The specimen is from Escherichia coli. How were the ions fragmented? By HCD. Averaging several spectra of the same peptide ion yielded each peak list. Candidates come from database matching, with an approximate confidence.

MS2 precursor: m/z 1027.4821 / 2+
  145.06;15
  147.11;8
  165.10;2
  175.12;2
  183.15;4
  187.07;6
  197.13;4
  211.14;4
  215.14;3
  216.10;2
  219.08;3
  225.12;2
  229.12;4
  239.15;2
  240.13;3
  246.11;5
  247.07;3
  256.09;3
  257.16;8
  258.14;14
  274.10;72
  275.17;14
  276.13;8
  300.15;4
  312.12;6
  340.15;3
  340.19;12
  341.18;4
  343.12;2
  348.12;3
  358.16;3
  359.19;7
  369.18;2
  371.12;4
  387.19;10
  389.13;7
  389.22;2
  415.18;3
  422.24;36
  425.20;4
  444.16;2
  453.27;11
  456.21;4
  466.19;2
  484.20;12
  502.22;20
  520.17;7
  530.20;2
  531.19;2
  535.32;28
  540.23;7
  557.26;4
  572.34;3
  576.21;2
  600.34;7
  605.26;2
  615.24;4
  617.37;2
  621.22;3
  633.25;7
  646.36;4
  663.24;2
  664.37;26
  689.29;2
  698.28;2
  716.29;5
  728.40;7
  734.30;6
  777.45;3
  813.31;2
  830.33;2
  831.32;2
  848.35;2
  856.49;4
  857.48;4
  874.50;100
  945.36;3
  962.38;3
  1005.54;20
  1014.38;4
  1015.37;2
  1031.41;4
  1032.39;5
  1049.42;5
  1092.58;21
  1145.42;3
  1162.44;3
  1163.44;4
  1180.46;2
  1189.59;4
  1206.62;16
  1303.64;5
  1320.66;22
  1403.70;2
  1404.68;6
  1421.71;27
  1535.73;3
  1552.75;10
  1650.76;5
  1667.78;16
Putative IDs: {"SGEIDMTNNSMPIELFQK": "99%"}
Modified residues: none
Source protein: Periplasmic oligopeptide-binding protein OppA (oppA, P23843)
Residues: 264-281
Fragment annotation:
145.06: b2+
147.11: y1+
183.15: int(PI-CO)
187.07: int(GE)
211.14: int(PI)
216.10: int(TN)
219.08: int(SM)
229.12: int(ID)
246.11: a3+
247.07: int(DM)
256.09: b3-H2O+
257.16: y2-H2O+
258.14: y2-NH3+
274.10: b3+
275.17: y2+
276.13: int(FQ)
300.15: int(GEI)
340.15: int(EID-H2O)
340.19: int(PIE)
341.18: int(PIE) M+1
348.12: int(DMT)
358.16: int(EID)
359.19: a4+
369.18: b4-H2O+
387.19: b4+
389.22: int(LFQ)
415.18: int(GEID)
422.24: y3+
453.27: int(PIEL)
484.20: b5-H2O+
502.22: b5+
535.32: y4+
600.34: int(PIELF)
605.26: a6+
615.24: b6-H2O+
633.25: b6+
646.36: y5-H2O+
664.37: y5+
716.29: b7-H2O+
728.40: int(PIELFQ)
734.30: b7+
777.45: y6+
830.33: b8-H2O+
831.32: b8-NH3+
848.35: b8+
856.49: y7-H2O+
857.48: y7-NH3+
874.50: y7+
945.36: b9-NH3+
962.38: b9+
1005.54: y8+
1031.41: b10-H2O+
1032.39: b10-NH3+
1049.42: b10+
1092.58: y9+
1162.44: b11-H2O+
1163.44: b11-NH3+
1180.46: b11+
1189.59: y10-NH3+
1206.62: y10+
1303.64: y11-NH3+
1320.66: y11+
1403.70: y12-H2O+
1404.68: y12-NH3+
1421.71: y12+
1535.73: y13-NH3+
1552.75: y13+
1650.76: y14-NH3+
1667.78: y14+